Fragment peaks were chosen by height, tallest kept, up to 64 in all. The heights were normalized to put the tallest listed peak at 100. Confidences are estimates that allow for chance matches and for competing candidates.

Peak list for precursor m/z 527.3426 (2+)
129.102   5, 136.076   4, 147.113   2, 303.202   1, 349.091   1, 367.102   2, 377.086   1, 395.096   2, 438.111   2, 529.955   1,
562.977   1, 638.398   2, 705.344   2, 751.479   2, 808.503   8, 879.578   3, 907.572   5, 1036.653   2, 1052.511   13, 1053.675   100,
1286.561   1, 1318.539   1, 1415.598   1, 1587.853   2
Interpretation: RLLPSALGVK [probable, 90%]
PTMs: none
Elemental formula: C48H88N14O12
Theoretical neutral mass: 1052.6706 Da
Precursor error: +0.0 ppm
Matched intensity: 77%
Backbone bonds with an ion: 4 of 9
Protein match: Chromodomain-helicase-DNA-binding protein 3 (CHD3, Q12873)
Residues: 39-48
Species: Homo sapiens
Residues the ladder does not order: R1-A6
Annotated peaks: 1053.675 prec; 808.503 b8; 129.102 y1-H2O; 907.572 b9; 879.578 a9; 147.113 y1; 638.398 b6; 751.479 b7; 303.202 y3

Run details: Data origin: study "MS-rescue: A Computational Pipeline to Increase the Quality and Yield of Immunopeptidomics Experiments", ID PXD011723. The material is from Homo sapiens. The sample: strain: Jurkat; material: cells; health: T-cell acute lymphoblastic leukemia; treatment: lysis with sodium deoxycholate; dose: 0.25% (w/v); extract: HLA class I immunoprecipitation (W6/32); fraction: pooled odd fractions. Take into account that no protease digestion was applied to these peptides. Spectra from Orbitrap Fusion Lumos.